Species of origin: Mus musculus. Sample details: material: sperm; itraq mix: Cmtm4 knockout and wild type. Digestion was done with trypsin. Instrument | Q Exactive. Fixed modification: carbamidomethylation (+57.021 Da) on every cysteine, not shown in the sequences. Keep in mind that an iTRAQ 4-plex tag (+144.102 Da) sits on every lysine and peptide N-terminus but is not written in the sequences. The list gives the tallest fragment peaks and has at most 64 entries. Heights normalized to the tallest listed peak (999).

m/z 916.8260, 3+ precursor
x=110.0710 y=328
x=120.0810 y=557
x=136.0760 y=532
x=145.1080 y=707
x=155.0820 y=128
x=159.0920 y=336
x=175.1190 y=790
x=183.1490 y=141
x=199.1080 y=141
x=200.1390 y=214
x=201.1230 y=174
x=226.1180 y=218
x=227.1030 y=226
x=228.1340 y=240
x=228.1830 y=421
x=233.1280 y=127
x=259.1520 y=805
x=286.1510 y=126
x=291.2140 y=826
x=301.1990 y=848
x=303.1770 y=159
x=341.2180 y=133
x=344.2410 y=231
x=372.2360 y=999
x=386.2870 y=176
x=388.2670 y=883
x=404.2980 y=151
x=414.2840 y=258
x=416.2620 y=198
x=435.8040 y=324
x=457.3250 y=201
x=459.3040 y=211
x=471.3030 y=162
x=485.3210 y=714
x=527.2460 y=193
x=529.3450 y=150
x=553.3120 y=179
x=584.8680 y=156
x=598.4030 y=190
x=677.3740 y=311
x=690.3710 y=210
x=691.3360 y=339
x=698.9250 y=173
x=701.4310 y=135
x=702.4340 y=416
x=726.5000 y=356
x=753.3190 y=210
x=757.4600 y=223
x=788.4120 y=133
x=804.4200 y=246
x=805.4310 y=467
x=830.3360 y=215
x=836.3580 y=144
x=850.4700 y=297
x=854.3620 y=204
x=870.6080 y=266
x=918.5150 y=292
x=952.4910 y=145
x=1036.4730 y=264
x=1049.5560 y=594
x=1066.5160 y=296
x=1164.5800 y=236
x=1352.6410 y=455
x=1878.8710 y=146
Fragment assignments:
120.0810 → imm(F)
145.1080 → intact tag
155.0820 → int PG
175.1190 → y1
201.1230 → int SL
259.1520 → b1
286.1510 → y2-NH3
303.1770 → y2
344.2410 → a2
372.2360 → b2
386.2870 → int LK
416.2620 → y3
435.8040 → b5 2+
457.3250 → a3
485.3210 → b3
527.2460 → int PGGSLD
584.8680 → b9 2+
598.4030 → b4
677.3740 → y5
698.9250 → b11 2+
788.4120 → y6-NH3
805.4310 → y6
850.4700 → b14 2+
870.6080 → b5
918.5150 → y7
1049.5560 → y8
1164.5800 → y9
1352.6410 → y11
1878.8710 → y17
Peptide: NLILKPGGSLDGMDMLQNFLQR (99%)
PTMs: only the fixed ones
Theoretical neutral mass: 2747.4706 Da
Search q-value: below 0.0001
Protein: Neurolysin, mitochondrial (Nln, Q91YP2)
Location: 667-688
Neutral mass: 2747.456 Da
Residues the ladder does not order: P6-S9, L10-D11, G12-M13, N18-F19